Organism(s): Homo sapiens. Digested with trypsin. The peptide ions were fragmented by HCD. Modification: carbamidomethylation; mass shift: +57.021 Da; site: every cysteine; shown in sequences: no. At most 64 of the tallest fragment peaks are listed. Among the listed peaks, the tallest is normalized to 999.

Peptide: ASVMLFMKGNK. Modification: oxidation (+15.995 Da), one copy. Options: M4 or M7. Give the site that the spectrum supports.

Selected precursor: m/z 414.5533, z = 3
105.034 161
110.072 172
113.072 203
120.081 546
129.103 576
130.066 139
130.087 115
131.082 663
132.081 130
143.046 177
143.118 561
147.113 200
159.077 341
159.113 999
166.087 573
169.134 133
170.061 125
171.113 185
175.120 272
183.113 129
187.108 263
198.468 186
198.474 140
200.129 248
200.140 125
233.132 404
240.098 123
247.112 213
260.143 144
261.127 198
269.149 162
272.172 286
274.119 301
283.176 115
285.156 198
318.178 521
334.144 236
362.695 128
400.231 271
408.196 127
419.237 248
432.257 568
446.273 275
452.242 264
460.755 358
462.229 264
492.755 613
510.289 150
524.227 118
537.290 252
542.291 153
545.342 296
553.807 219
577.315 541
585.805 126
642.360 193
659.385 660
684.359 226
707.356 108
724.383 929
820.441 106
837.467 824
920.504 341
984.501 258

The modification is assigned to M4: ASVM[Oxidation]LFMKGNK. Agreement with y5 at 577.315, y6 at 724.383 and y7 at 837.467 is found for M4 but not for M7.

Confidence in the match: 0.99
Assignments: 120.081 (immonium F) | 129.103 (y1-18) | 130.087 (y1-17) | 131.082 (y2(2+)) | 147.113 (y1) | 159.077 (b2) | 318.178 (y3) | 334.144 (int(SVM[Oxidation])) | 362.695 (y6(2+)) | 408.196 (int(M[Oxidation]LF)) | 419.237 (y7(2+)) | 446.273 (y4) | 460.755 (y8-64(2+)) | 492.755 (y8(2+)) | 510.289 (y9-64(2+)) | 542.291 (y9(2+)) | 553.807 (y10-64(2+)) | 577.315 (y5) | 585.805 (y10(2+)) | 707.356 (y6-17) | 724.383 (y6) | 820.441 (y7-17) | 837.467 (y7) | 920.504 (y8-64) | 984.501 (y8)